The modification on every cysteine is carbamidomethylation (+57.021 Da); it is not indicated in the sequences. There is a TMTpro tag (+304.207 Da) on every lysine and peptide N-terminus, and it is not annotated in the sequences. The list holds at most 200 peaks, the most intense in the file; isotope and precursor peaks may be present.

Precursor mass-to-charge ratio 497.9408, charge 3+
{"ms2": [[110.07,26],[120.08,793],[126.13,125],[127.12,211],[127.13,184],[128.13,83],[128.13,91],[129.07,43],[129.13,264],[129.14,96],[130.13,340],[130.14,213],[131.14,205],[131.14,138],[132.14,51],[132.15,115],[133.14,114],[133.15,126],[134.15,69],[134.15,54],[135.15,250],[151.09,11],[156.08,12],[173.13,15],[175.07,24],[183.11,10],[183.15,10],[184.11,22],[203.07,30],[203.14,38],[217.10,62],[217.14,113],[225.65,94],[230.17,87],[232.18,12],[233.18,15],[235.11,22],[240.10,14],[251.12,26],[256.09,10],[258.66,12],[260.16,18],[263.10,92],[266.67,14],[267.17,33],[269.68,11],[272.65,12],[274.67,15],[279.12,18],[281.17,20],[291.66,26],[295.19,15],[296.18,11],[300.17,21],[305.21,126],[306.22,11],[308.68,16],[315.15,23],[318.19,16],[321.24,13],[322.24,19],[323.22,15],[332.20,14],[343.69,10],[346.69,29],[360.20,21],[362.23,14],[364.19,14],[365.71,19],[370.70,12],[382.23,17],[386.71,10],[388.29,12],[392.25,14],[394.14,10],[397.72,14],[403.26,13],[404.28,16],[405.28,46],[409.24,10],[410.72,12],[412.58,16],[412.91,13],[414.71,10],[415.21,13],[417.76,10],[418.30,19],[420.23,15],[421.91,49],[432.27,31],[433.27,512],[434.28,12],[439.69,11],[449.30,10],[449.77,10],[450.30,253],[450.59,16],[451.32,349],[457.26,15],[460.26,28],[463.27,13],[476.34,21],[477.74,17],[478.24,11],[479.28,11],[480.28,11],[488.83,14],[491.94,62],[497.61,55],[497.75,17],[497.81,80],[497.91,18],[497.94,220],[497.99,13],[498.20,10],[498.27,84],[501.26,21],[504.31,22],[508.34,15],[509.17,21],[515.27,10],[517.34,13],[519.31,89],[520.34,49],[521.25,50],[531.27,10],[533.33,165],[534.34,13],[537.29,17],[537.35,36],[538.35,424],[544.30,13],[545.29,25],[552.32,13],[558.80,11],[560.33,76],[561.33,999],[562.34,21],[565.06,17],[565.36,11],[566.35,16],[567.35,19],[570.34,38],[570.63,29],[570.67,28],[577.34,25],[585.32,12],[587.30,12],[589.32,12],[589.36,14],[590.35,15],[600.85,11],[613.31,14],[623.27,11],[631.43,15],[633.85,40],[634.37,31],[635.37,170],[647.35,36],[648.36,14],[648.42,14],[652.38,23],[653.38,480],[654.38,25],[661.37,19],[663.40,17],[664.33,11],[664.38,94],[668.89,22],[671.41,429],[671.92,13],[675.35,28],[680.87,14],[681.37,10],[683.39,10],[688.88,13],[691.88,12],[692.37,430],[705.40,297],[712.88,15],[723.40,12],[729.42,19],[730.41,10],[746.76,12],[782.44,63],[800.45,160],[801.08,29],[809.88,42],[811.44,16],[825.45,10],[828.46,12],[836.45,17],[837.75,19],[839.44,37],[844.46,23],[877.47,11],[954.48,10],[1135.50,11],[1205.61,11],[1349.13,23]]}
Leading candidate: QQMFDSK - 99%
Mods: only the fixed ones
Molecular formula: C53[13C]14H108N12[15N]4O19S
Monoisotopic mass: 1490.8048 Da
Error: -2.9 ppm
Explained intensity: 68%
Backbone bonds with an ion: 6 of 6
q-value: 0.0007
Cleavage: one end was not made by the enzyme
Order not shown by the fragments: none
Assignments:
451.32: y1
538.35: y2
269.68: y2++
653.38: y3
800.45: y4
433.27: b1
561.33: b2
692.37: b3
839.44: b4
520.34: y2-H2O
635.37: y3-H2O
318.19: y3-H2O++
782.44: y4-H2O
544.30: b2-NH3
675.35: b3-NH3
405.28: a1
533.33: a2
664.38: a3
811.44: a4
491.94: p-H2O+++
497.94: p+++
175.07: int(DS-CO)
203.07: int(DS)
235.11: int(FD-CO)
251.12: int(MF-CO)
263.10: int(FD)
279.12: int(MF)
394.14: int(MFD)
120.08: immonium F
305.21: tag ion
126.13: tag reporter
127.12: tag reporter
127.13: tag reporter
128.13: tag reporter
128.13: tag reporter
129.13: tag reporter
129.14: tag reporter
130.13: tag reporter
130.14: tag reporter
131.14: tag reporter
131.14: tag reporter
132.14: tag reporter
132.15: tag reporter
133.14: tag reporter
133.15: tag reporter
134.15: tag reporter
134.15: tag reporter
135.15: tag reporter
434.28: b1 isotope
498.27: p+++ isotope
534.34: a2 isotope
562.34: b2 isotope
654.38: y3 isotope

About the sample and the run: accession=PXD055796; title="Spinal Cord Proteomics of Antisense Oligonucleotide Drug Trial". The sample originates from Homo sapiens. Sample details: run type: fraction series; material: spinal cord tissue; extract: high-pH reversed-phase peptide fraction; fraction: 87. Digest: trypsin. Fragment spectra were generated by HCD and measured on Orbitrap Astral.